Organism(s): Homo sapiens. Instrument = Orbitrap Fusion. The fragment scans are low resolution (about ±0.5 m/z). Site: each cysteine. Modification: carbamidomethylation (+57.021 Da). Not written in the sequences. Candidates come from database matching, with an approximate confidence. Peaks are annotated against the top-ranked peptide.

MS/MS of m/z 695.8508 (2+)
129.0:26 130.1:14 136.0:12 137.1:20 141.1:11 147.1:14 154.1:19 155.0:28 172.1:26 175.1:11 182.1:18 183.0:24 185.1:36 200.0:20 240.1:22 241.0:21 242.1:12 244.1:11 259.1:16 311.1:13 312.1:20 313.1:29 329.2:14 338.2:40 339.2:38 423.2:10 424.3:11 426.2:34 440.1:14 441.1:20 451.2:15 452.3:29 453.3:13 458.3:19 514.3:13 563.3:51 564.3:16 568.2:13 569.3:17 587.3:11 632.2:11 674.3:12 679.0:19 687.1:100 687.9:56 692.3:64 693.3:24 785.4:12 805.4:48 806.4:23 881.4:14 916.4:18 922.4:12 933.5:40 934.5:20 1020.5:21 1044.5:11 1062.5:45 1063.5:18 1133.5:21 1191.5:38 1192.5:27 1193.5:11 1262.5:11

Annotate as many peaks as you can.
a2: 172.1
b2-H2O: 182.1
b2-NH3: 183.0
y1: 185.1
b2: 200.0
b3-H2O: 311.1
b3-NH3: 312.1
y2: 313.1
b3: 329.2
y3: 426.2
b4-H2O: 440.1
b4-NH3: 441.1
y4: 563.3
y4 isotope: 564.3
b5-H2O: 568.2
y5-H2O: 674.3
precursor-H2O 2+: 687.1
y5: 692.3
y5 isotope: 693.3
y6: 805.4
y6 isotope: 806.4
y7-NH3: 916.4
y7: 933.5
y7 isotope: 934.5
y8-H2O: 1044.5
y8: 1062.5
y8 isotope: 1063.5
y9: 1191.5
y9 isotope: 1192.5
y10: 1262.5

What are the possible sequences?
QAEEQIEHLQR(+10), probability 99%

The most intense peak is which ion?
m/z: 687.1 | Ion: precursor-H2O 2+ | Description: the whole peptide after loss of water

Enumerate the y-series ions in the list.
y1, y2, y3, y4, y5, y6, y7, y8, y9 and y10.

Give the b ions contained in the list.
b2 and b3.

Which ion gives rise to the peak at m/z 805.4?
Peak at m/z 805.4, assigned y6: the last 6 residues (IEHLQR), charge 1+.